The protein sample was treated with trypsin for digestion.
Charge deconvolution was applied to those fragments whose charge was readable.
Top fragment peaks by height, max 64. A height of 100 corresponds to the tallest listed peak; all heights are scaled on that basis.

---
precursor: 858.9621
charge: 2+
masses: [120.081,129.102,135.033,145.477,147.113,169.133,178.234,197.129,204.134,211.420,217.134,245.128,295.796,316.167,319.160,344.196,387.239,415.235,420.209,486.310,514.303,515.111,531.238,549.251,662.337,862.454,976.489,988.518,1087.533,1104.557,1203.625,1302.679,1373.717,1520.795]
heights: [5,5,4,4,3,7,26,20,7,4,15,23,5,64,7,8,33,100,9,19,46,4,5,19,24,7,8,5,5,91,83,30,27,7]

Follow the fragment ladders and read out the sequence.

Precursor neutral mass is 1715.910 Da (m/z 858.9621, charge state 2+).

From the C-terminus, the y series, with water plus one proton (19.018) as its origin:
y1 147.113: +128.095 = K
y2 204.134: +57.021 = G
y3 319.160: +115.026 = D
y4 420.209: +101.049 = T
y5 549.251: +129.042 = E
y6 662.337: +113.086 = L/I
y8 862.454: +200.117 = possibly L/I + S, or T + V
y9 976.489: +114.035 = N
y? 1104.557: +128.068 = possibly Q, or A + G
y? 1203.625: +99.068 = V
y? 1302.679: +99.054 = V
y? 1373.717: +71.038 = A
y? 1520.795: +147.078 = F
Subtracting the last y ion from MH+: 196.12 = possibly P + V

The b series is read from the N-terminus and starts from a proton (1.007):
b2 197.129: +196.122 = possibly P + V
b3 344.196: +147.067 = F
b4 415.235: +71.039 = A
b5 514.303: +99.068 = V

Putting the steps together: <196.122>FAVV<128.068>N<200.117>LETDGK. This is not a full sequence. L = Leu or Ile.

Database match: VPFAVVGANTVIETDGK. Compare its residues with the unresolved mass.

The gap of 196.122 is VP, calculated 196.121.
The gap of 128.068 is GA, calculated 128.059.
The gap of 200.117 is TV, calculated 200.116.
The peptide's calculated mass is 1715.909 Da.

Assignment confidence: 99%
Annotated peaks: b4 (415.235), y11 (1104.557), y12 (1203.625), PFA internal (316.167), b5 (514.303), a4 (387.239), y13 (1302.679), y14 (1373.717), y6 (662.337), PF internal (245.128), b2 (197.129), a5 (486.310), y5 (549.251), PF-CO internal (217.134), y4 (420.209), b3 (344.196), y9 (976.489), y2 (204.134), y8 (862.454), y15 (1520.795), y3 (319.160), a2 (169.133), y5-H2O (531.238), y11-NH3 (1087.533), F immonium (120.081), y1-H2O (129.102), y1 (147.113)